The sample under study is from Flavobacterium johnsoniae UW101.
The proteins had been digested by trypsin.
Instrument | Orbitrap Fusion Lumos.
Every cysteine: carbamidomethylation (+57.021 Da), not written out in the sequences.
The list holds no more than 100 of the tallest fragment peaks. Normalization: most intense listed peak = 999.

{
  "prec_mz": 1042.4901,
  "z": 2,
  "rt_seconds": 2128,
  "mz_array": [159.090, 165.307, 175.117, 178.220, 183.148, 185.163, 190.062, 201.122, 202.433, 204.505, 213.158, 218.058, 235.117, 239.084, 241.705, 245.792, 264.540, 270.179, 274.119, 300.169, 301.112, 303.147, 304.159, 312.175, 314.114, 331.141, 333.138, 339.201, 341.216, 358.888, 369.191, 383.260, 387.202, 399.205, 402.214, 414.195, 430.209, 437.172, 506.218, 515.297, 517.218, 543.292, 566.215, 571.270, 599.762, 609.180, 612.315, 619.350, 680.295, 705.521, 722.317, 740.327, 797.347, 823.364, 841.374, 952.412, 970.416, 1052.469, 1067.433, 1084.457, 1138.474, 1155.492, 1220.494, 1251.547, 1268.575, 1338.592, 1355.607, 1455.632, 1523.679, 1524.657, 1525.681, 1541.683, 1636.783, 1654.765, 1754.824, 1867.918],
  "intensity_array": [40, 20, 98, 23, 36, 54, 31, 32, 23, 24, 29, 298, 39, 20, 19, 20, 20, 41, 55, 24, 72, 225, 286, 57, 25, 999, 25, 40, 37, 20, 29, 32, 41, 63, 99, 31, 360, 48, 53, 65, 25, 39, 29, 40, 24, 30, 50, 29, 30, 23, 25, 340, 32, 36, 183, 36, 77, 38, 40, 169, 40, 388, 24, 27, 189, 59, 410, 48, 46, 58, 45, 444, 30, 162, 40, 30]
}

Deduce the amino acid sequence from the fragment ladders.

The precursor's neutral mass is 2082.966 Da, given m/z 1042.4901 and charge 2+.

y ions read from the C-terminal end; the starting point is water plus a proton (19.018):
y1 175.117: +156.099 = R
y2 304.159: +129.042 = E
y4 506.218: +202.059 = a mass that would fit A + M, or D + S
y6 740.327: +234.109 = a mass that would fit A + Y, or F + S, or H + P
y7 841.374: +101.047 = T
y8 970.416: +129.042 = E
y9 1084.457: +114.041 = N
y10 1155.492: +71.035 = A
y11 1268.575: +113.083 = L/I
y12 1355.607: +87.032 = S
y13 1541.683: +186.076 = W
y14 1654.765: +113.082 = L/I
Going from the last y ion to the whole peptide (MH+): 429.21 = an unresolved gap

The b ladder begins at 1.007 (a proton) and is read from the N-terminus:
b2 218.058: +217.051 = a mass that would fit C(+57.02) + G
b3 331.141: +113.083 = L/I
b4 430.209: +99.068 = V
b5 543.292: +113.083 = L/I

Sequence with mass gaps: <217.051>LVLWSLANET<234.109><202.059>ER. L stands for leucine or isoleucine, which have the same mass.

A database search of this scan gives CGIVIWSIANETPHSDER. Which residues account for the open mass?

217.051 Da is C[Carbamidomethyl]G, whose residues add up to 217.052.
234.109 Da is PH, whose residues add up to 234.112.
202.059 Da is SD, whose residues add up to 202.059.
Peptide mass: 2082.979 Da (calculated).

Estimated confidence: 0.99
Peak labels: 331.141 is b3, 1541.683 is y13, 1355.607 is y12, 1155.492 is y10, 430.209 is b4, 740.327 is y6, 218.058 is b2, 304.159 is y2, 303.147 is a3, 1268.575 is y11, 841.374 is y7, 1084.457 is y9, 1654.765 is y14, 402.214 is a4, 175.117 is y1, 970.416 is y8, 515.297 is a5, 1338.592 is y12-NH3, 1524.657 is y13-NH3, 274.119 is int(WS), 185.163 is int(IV-CO), 506.218 is y4, 437.172 is int(PHSD), 1523.679 is y13-H2O, 387.202 is int(IWS), 270.179 is int(GIV), 1067.433 is y9-NH3, 159.090 is imm(W), 1138.474 is y10-NH3, 543.292 is b5, 235.117 is int(PH), 952.412 is y8-H2O, 823.364 is y7-H2O, 383.260 is int(GIVI), 201.122 is int(SI), 190.062 is a2, 369.191 is int(IWS-H2O), 213.158 is int(IV), 566.215 is int(PHSDE), 1251.547 is y11-NH3, 722.317 is y6-H2O, 300.169 is int(IW)